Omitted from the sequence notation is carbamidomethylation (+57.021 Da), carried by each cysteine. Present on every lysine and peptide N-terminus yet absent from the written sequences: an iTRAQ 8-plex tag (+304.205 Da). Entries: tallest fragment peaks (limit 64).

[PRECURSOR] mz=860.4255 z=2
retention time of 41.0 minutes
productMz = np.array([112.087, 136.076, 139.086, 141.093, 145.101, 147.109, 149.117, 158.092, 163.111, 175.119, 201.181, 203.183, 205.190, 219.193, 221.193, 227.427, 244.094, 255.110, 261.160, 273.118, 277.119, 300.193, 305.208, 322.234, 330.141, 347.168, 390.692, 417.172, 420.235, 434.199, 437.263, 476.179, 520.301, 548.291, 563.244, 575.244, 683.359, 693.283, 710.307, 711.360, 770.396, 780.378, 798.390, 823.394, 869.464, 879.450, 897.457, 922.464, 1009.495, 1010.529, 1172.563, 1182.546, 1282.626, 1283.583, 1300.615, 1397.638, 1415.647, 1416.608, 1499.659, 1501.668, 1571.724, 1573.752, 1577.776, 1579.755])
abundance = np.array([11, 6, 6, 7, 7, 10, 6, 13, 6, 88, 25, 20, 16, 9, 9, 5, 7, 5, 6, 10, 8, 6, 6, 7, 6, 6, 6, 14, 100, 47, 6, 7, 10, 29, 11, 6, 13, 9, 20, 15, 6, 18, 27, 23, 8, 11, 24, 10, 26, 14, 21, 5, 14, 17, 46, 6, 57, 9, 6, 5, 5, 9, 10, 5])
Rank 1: DQYSVIFESGDR 99%
Calculated monoisotopic mass: 1718.8418 Da; Intensity explained: 70%; Cleavages seen: 10 of 11; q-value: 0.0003; Protein match: Eukaryotic translation initiation factor 3 subunit B (EIF3B, A0A452E278); Residues: 278-289; Protein's organism: Capra hircus
Fragment ions: 175.119 (y1); 347.168 (y3); 434.199 (y4); 563.244 (y5); 710.307 (y6); 823.394 (y7); 922.464 (y8); 1009.495 (y9); 1172.563 (y10); 1300.615 (y11); 420.235 (b1); 548.291 (b2); 711.360 (b3); 798.390 (b4); 897.457 (b5); 1010.529 (b6); 158.092 (y1-NH3); 273.118 (y2-NH3); 330.141 (y3-NH3); 417.172 (y4-NH3); 693.283 (y6-NH3); 1282.626 (y11-H2O); 1283.583 (y11-NH3); 780.378 (b4-H2O); 879.450 (b5-H2O); 520.301 (a2); 683.359 (a3); 770.396 (a4); 869.464 (a5); 261.160 (int IF); 277.119 (int FE); 300.193 (int SVI); 112.087 (immonium R-NH3); 136.076 (immonium Y)

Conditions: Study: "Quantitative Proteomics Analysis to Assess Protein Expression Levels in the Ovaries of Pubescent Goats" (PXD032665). Derived from Capra hircus. The proteins were cleaved with trypsin. Instrument used: Q Exactive HF.